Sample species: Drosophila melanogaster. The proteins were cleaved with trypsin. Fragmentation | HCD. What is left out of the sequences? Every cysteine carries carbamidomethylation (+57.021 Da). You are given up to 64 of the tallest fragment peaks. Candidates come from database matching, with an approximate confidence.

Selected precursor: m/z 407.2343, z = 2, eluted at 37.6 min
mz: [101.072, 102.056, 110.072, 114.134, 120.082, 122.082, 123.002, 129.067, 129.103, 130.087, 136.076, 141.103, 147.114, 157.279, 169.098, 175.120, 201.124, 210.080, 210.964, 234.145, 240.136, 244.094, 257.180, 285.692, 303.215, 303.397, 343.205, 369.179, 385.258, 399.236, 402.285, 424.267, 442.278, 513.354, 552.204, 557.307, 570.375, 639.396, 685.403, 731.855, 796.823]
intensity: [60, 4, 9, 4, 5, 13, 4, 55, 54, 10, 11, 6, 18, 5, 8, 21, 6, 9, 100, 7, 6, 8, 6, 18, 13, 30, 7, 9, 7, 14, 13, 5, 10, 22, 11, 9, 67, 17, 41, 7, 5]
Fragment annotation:
- 147.114: y1
- 303.215: y2
- 513.354: y4
- 257.180: y4 2+
- 570.375: y5
- 285.692: y5 2+
- 685.403: y6
- 343.205: y6 2+
- 129.067: b2
- 244.094: b3
- 129.103: y1-H2O
- 130.087: y1-NH3
- 101.072: a2
- 424.267: GPLR internal
Peptide candidates:
1) GADGPLRK	0.98
PTMs: none
Molecular formula: C34H60N12O11
Mass error: +4.4 ppm
Neutral mass: 812.454 Da
Residues whose order the peaks leave open: G1-A2, P5-L6